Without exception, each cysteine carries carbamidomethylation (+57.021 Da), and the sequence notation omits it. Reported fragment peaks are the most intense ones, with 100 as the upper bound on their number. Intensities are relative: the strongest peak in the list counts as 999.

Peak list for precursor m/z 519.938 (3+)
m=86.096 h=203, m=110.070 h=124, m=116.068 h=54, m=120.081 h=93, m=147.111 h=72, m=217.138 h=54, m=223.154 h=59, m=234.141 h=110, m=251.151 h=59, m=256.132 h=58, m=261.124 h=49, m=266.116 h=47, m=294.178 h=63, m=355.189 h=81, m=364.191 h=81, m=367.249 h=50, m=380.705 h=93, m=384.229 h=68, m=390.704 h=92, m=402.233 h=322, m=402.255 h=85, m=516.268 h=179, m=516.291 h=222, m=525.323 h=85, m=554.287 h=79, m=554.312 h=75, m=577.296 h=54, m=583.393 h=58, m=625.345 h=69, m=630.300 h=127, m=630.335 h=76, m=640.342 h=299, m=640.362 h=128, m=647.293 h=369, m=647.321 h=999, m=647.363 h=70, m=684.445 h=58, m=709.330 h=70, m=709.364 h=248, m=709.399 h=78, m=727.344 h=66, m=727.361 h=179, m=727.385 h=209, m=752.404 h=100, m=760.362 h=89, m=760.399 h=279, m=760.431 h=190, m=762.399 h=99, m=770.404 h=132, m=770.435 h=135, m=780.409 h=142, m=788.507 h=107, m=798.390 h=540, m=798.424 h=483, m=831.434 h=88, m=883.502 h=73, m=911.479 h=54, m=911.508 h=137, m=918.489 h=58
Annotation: 147.111 y1; 234.141 y2; 402.233 y4; 516.268 y5; 647.321 y6; 760.399 y7; 380.705 y7++; 831.434 y8; 918.489 y9; 367.249 b3; 525.323 b5; 640.342 b6; 727.385 b7; 364.191 b7++; 798.424 b8; 911.508 b9; 384.229 y4-H2O; 630.300 y6-NH3; 709.364 b7-H2O; 355.189 b7-H2O++; 780.409 b8-H2O; 390.704 b8-H2O++; 883.502 a9; 256.132 internal-PAS; 86.096 L/I immonium
Ranked matches:
1) RPISADSAIMNPASK [99%]
PTMs: none
Calculated monoisotopic mass: 1556.7981 Da
Share of listed intensity explained: 55%
Bonds covered: 10 of 14
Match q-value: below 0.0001
Protein match: Clathrin heavy chain 1 (CLTC, Q00610)
Protein positions: 64-78
Residues the ladder does not order: R1-I3, S4-A5, P12-A13

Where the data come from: Sampled organism(s): Homo sapiens. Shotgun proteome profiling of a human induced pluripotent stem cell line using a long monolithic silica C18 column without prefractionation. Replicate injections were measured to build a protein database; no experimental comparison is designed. Experimental condition: material: induced pluripotent stem cells; strain: 32R1-P32. Protease used: trypsin. Measurements were performed with TripleTOF 5600 as the instrument.